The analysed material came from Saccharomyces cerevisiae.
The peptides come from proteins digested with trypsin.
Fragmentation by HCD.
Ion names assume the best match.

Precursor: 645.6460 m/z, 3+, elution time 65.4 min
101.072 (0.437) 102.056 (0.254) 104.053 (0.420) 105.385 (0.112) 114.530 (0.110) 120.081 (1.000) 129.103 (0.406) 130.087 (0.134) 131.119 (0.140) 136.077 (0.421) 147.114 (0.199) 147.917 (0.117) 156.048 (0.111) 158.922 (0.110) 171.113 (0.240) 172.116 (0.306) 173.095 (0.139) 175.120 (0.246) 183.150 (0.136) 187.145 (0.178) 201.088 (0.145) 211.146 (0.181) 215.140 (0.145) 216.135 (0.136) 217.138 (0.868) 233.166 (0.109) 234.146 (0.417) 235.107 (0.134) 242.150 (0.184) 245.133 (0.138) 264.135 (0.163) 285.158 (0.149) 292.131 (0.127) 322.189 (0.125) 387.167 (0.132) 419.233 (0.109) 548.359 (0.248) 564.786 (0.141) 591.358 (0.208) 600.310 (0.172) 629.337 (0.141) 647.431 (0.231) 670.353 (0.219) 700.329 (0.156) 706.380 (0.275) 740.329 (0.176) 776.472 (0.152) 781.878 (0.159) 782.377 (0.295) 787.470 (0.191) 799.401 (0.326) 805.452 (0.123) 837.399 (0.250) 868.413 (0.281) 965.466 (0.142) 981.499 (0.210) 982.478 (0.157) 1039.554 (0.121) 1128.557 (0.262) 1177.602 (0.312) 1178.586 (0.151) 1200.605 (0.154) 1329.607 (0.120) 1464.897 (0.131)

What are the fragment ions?
120.08 is Imm-F | 217.14 is a2 | 101.07 is Imm-Q | 136.08 is Imm-Y | 104.05 is Imm-M | 234.15 is y2 | 129.10 is y1-H2O | 1177.60 is b10-H2O | 782.38 is y13++ isotope | 868.41 is y7 | 1128.56 is y9 | 102.06 is Imm-E | 837.40 is y14-NH3++ | 981.50 is y8 | 147.11 is y1 | 242.15 is internal LQ | 600.31 is y10++ | 264.14 is internal QY-CO | 781.88 is y13++ | 1178.59 is b10-NH3 | 201.09 is internal AE | 564.79 is y9++ | 173.10 is internal AE-CO | 245.13 is b2 | 216.14 is y2-H2O | 130.09 is y1-NH3 | 292.13 is internal QY

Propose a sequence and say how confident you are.
- MLQYAEAFIKEDFDSK: high, 99%

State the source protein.
MIOREX complex component 12 (MRX12, P47084), residues 386 to 401.

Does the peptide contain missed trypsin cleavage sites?
It contains 1, located after K10.

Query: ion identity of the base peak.
The signal at m/z 120.081 corresponds to Imm-F, namely the immonium ion of phenylalanine.